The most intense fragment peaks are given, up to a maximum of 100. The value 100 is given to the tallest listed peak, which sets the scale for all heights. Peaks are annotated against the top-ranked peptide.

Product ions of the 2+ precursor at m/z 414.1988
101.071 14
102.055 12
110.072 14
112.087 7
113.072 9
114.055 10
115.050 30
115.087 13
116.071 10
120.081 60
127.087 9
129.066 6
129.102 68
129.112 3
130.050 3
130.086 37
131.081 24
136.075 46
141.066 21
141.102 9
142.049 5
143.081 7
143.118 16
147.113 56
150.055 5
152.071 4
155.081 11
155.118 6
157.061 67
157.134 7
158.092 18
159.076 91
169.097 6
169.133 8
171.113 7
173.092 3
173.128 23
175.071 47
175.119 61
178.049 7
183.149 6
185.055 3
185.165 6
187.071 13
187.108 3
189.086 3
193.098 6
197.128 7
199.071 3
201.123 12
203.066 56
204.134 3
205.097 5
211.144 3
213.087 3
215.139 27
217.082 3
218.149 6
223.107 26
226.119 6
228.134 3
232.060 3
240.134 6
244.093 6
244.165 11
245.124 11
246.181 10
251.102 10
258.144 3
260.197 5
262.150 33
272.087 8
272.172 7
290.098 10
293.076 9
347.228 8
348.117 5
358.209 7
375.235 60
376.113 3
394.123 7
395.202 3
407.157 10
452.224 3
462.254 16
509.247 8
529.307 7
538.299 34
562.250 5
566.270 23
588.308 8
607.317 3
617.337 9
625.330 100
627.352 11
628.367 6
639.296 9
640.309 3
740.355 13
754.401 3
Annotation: y1 +R = 175.12, y2 +S = 262.15, y3 +L = 375.24, y4 +Y = 538.30, y5 +S = 625.33, y6 +D = 740.36, b2 +SD = 203.07, b3 +S = 290.10, y1-NH3 = 158.09, y2-NH3 = 245.12, y3-NH3 = 358.21, y5-H2O = 607.32, b2-H2O = 185.06, b3-H2O = 272.09, a2 = 175.07, imm. R-NH3 = 112.09, imm. R = 129.11, imm. Y = 136.08
Best hit: SDSYLSR [99%]
Modified residues: none
Theoretical neutral mass: 826.3821 Da
From protein: Elongation factor P (D9Q98_003774, A0A9D4TRX2)
Protein's organism: Chlorella vulgaris
Neutral mass: 826.383 Da
Residues whose order the peaks leave open: none

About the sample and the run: Biological source: Chlorella vulgaris. Sample details: material: whole cells; treatment: spark discharge; extract: pellet; time: directly processed. Protease: trypsin. The spectra come from Q Exactive, and fragmentation was by HCD.